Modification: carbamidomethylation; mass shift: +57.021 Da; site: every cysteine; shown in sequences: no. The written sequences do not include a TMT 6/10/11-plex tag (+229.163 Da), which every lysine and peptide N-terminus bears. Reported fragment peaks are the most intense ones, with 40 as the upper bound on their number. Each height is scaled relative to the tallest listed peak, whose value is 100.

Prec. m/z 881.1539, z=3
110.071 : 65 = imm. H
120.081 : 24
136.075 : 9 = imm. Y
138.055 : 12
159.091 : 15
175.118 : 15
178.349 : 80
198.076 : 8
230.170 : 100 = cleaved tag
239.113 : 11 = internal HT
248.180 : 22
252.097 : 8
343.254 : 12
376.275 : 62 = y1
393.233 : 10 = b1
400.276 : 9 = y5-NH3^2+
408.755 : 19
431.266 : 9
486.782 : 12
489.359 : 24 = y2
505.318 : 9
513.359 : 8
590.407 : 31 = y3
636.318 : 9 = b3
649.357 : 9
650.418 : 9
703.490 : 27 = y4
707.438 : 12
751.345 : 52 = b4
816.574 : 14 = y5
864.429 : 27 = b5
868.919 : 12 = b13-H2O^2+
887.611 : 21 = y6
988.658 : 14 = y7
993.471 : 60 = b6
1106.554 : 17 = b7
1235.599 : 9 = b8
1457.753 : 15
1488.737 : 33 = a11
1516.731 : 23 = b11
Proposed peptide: YNEDLELED[-18.0106]AIHTAILTLK
Confidence: 85%
Elemental formula: C114[13C]8H195N25[15N]2O37
Monoisotopic mass: 2640.4416 Da
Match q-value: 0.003
Residues whose order the peaks leave open: N2-E3, D9-I11

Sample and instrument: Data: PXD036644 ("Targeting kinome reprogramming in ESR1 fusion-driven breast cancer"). Species in the dataset: Homo sapiens and Mus musculus. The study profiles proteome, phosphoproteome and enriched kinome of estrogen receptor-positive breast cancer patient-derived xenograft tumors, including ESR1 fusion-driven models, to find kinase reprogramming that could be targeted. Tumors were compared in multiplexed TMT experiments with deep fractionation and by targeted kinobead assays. Conditions of this sample: material: patient-derived xenograft tumor; clinical group: ER-positive breast cancer; fraction: 05. Cleaved with trypsin. Fragment spectra were generated by HCD and measured on LTQ Orbitrap.